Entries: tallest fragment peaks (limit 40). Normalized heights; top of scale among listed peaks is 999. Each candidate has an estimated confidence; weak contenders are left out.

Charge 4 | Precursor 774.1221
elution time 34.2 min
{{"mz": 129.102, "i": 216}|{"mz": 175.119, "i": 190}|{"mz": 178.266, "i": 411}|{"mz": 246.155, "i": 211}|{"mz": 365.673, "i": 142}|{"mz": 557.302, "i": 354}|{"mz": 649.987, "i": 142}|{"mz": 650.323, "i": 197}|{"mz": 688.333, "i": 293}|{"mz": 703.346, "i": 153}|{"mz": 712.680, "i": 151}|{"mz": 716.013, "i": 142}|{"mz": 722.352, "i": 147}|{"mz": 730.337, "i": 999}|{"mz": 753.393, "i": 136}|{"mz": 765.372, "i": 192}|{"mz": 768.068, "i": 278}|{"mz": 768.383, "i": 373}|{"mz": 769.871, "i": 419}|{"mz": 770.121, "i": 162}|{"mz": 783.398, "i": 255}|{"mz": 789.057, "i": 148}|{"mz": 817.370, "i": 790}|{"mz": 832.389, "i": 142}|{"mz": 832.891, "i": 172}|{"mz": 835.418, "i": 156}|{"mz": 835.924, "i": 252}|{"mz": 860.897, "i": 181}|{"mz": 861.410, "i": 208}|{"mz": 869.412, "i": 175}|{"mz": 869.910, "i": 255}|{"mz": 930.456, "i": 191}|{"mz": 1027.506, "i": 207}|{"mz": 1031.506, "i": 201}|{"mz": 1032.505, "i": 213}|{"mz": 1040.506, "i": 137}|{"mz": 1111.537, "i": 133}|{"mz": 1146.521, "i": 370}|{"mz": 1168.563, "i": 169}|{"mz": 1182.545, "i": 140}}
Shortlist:
- RASLEPEQEAGHQTEGKVDTLSPEEEAR, 0.99
Formula: C127H205N39O51 | Calculated monoisotopic mass: 3092.4647 Da | Error: -1.7 ppm | Matched intensity: 64% | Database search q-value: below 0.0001 | Source protein: Cell growth regulator with EF hand domain protein 1 (Cgref1, Q8R1U2) | Residues: 196-223 | Species: Mus musculus | Measured neutral mass: 3092.459 Da
Ions assigned: y6 730.337, y7 817.370, p-NH3++++ 769.871, y10 1146.521, b5 557.302, b19+++ 688.333, b7 783.398, y9 13C 1032.505, y2 246.155, y19++ 1027.506, y9 1031.506, b18+++ 13C 650.323, y8 930.456, y1 175.119, b16++ 860.897, b15++ 13C 832.891, b11 1168.563, p-NH3++++ 13C 770.121, b15++ 832.389, y6++ 365.673, b18+++ 649.987, b9 1040.506, b10 1111.537

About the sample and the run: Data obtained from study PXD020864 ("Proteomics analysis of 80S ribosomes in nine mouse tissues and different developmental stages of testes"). The sample was prepared from Mus musculus. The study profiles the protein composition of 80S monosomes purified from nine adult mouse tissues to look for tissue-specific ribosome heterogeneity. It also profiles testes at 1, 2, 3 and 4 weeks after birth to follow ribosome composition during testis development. Experimental condition: material: kidney; time: adult; extract: 80S ribosome (monosome) proteins. Cleavage enzyme: trypsin. For these measurements the instrument was Orbitrap Fusion Lumos and fragmentation was done by HCD.